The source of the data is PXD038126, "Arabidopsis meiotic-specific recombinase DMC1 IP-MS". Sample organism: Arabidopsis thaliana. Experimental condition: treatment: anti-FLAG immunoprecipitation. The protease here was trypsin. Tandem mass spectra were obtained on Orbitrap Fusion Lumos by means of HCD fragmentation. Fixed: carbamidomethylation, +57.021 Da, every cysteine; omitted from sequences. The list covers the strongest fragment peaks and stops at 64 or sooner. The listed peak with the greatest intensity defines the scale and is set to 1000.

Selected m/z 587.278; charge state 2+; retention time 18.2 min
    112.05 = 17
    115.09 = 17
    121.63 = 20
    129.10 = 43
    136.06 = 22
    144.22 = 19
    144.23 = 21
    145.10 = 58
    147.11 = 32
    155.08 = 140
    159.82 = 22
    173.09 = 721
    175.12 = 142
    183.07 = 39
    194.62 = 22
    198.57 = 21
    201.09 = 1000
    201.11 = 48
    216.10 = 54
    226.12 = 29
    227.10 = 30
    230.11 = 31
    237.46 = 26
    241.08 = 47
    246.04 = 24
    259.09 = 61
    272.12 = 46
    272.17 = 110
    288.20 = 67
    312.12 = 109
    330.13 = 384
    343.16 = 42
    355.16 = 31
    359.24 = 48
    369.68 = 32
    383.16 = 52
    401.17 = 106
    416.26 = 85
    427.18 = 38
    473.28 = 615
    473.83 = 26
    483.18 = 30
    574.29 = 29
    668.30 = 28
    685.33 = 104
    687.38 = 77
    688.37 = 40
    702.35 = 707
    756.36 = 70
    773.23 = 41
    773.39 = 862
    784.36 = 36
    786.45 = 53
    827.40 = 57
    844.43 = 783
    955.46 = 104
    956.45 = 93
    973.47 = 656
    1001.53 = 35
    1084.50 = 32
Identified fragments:
- 175.12: y1 +R
- 288.20: y2 +L
- 359.24: y3 +A
- 416.26: y4 +G
- 473.28: y5 +G
- 702.35: y7 +ND
- 773.39: y8 +A
- 844.43: y9 +A
- 973.47: y10 +E
- 201.09: b2 +AE
- 330.13: b3 +E
- 401.17: b4 +A
- 685.33: y7-NH3
- 343.16: y7-NH3 2+
- 756.36: y8-NH3
- 827.40: y9-NH3
- 955.46: y10-H2O
- 956.45: y10-NH3
- 1084.50: y11-H2O
- 183.07: b2-H2O
- 312.12: b3-H2O
- 383.16: b4-H2O
- 173.09: a2
- 241.08: internal EE-H2O
- 259.09: internal EE
- 272.12: internal EAA
Peptide call: AEEAANDGGALR
How sure: 0.99
PTMs: none
Molecular formula: C46H76N16O20
Calculated mass: 1172.5422 Da
Explained intensity: 84%
Cleavages seen: 9 of 11
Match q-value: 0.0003
Neutral mass: 1172.541 Da
Order not fixed by the main ion series: A1-E2, N6-D7